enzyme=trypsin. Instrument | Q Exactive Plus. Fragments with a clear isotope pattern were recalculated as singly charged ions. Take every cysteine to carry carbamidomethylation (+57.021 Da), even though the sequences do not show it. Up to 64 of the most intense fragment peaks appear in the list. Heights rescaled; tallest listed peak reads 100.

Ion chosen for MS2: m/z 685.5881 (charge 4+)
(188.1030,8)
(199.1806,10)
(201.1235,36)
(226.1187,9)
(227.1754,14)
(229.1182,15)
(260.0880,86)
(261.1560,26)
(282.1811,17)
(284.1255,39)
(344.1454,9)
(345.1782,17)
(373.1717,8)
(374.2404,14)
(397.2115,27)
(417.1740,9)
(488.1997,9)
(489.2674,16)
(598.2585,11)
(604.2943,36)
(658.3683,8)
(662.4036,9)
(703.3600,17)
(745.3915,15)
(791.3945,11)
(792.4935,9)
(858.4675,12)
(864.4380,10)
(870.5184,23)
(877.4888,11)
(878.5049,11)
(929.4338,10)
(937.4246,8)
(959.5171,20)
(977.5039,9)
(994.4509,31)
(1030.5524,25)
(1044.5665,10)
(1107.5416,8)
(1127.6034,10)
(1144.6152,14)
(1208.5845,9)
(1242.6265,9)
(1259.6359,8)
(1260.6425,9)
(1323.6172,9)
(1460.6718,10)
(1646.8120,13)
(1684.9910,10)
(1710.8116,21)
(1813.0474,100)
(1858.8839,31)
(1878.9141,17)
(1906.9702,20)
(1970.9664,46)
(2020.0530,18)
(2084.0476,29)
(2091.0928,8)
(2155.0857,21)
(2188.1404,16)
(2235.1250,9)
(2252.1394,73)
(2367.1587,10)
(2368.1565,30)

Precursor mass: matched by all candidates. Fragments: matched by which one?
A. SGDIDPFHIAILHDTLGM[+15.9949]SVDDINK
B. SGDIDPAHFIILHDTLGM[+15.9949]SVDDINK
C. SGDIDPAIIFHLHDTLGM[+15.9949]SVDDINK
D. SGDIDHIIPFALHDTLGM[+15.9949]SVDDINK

Answer: C
Counting the matched b and y ions gives 17 for A, 18 for B, 20 for C and 16 for D.

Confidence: high, 99%
Labelled peaks: 260.0880 b3+, 2252.1394 y20+, 1970.9664 y17+, 284.1255 internal-DPA, 201.1235 internal-DI-CO, 604.2943 y5+, 994.4509 y9+, 2084.0476 y18+, 397.2115 internal-IDPA, 261.1560 y2+, 2155.0857 y19+, 1710.8116 y15+, 1906.9702 y17-CH4SO+, 2020.0530 y18-CH4SO+, 345.1782 a4+, 703.3600 y6+, 282.1811 internal-PAI, 489.2674 y4+, 2188.1404 y20-CH4SO+, 229.1182 internal-DI, 227.1754 internal-II, 374.2404 y3+, 1646.8120 y15-CH4SO+, 199.1806 internal-II-CO, 2367.1587 y21+, 1460.6718 y13+, 1208.5845 y11+, 488.1997 b5+, 344.1454 internal-DID, 1323.6172 y12+, 2235.1250 y20-NH3+, 2091.0928 y19-CH4SO+, 373.1717 b4+, 1107.5416 y10+, 937.4246 y8+